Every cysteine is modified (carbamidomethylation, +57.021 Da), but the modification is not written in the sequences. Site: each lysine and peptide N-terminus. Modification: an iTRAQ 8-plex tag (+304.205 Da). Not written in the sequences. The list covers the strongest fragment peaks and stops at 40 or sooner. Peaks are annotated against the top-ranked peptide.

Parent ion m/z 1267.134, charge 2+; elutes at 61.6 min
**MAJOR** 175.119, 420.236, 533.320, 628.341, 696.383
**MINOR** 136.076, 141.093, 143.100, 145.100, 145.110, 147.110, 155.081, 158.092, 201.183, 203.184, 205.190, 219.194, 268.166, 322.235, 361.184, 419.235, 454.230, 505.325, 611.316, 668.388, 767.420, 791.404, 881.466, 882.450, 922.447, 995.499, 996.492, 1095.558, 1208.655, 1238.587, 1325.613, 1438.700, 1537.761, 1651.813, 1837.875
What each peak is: y1 +R (175.119) | y3 +AD (361.184) | y6 +PGI (628.341) | y7 +Y (791.404) | y8 +M (922.447) | y12 (1238.587) | y13 +S (1325.613) | y14 +L (1438.700) | y15 +V (1537.761) | y16 +N (1651.813) | y18 +AN(+0.98) (1837.875) | b1 +D (420.236) | b2 +L (533.320) | b3 +Y (696.383) | b4 +A (767.420) | b5 +N(+0.98) (882.450) | b6 +N (996.492) | b7 +V (1095.558) | b8 +L (1208.655) | y1-NH3 (158.092) | y6-NH3 (611.316) | a2 (505.325) | a3 (668.388) | int PG (155.081) | int PGI (268.166) | int PGIAD (454.230) | imm. Y (136.076)
Plausible peptides:
- DLYAN(+0.98)NVLSGGTTMYPGIADR, 0.90
- DLYANN(+0.98)VLSGGTTMYPGIADR, 0.05
Positional isomers that this scan does not fully resolve.
Modifications: deamidation on N5
Elemental formula: C103[13C]7H173N28[15N]O37S
Backbone bonds with an ion: 14 of 20
Order not shown by the fragments: G10-T13, P16-I18, A19-D20

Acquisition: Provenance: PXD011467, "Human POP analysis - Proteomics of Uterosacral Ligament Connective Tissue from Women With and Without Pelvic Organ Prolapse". Organism: Homo sapiens. The sample: material: uterosacral ligament connective tissue. The digesting enzyme was trypsin. Measured on Q Exactive.